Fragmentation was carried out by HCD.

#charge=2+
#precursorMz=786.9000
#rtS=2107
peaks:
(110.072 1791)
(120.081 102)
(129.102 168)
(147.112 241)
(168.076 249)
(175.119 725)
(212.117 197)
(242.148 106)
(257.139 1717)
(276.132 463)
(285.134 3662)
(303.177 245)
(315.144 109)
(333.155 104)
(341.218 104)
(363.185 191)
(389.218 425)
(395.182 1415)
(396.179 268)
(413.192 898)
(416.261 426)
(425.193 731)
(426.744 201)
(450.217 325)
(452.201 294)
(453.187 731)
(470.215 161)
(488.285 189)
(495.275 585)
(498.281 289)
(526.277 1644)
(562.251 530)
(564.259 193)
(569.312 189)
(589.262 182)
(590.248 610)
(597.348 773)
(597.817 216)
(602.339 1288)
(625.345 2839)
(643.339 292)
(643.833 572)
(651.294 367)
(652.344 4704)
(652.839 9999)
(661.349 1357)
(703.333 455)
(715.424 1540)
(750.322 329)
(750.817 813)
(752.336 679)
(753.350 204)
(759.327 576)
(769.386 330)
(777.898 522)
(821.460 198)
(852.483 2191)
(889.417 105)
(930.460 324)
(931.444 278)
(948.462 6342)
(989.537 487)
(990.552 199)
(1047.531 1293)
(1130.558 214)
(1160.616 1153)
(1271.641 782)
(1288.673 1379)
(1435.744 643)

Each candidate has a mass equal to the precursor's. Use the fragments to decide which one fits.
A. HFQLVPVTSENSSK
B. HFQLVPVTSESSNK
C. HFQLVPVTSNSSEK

Choose C, HFQLVPVTSNSSEK. b and y ions matched in the spectrum: 14 for A, 14 for B and 16 for C.

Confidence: probable, 90%
Fragment annotation: 110.072 -> imm H; 120.081 -> imm F; 129.102 -> y1-H2O+; 147.112 -> y1+; 242.148 -> internal-QL; 257.139 -> a2+; 276.132 -> internal-FQ; 285.134 -> b2+; 341.218 -> internal-QLV; 363.185 -> y3+; 389.218 -> internal-FQL; 395.182 -> b3-H2O+; 413.192 -> b3+; 450.217 -> y4+; 488.285 -> internal-FQLV; 498.281 -> a4+; 526.277 -> b4+; 564.259 -> y5+; 597.348 -> a5+; 625.345 -> b5+; 651.294 -> y6+; 752.336 -> y7+; 777.898 -> parent-H2O++; 821.460 -> b7+; 930.460 -> y9-H2O+; 931.444 -> y9-NH3+; 948.462 -> y9+; 1047.531 -> y10+; 1160.616 -> y11+; 1271.641 -> y12-NH3+; 1288.673 -> y12+; 1435.744 -> y13+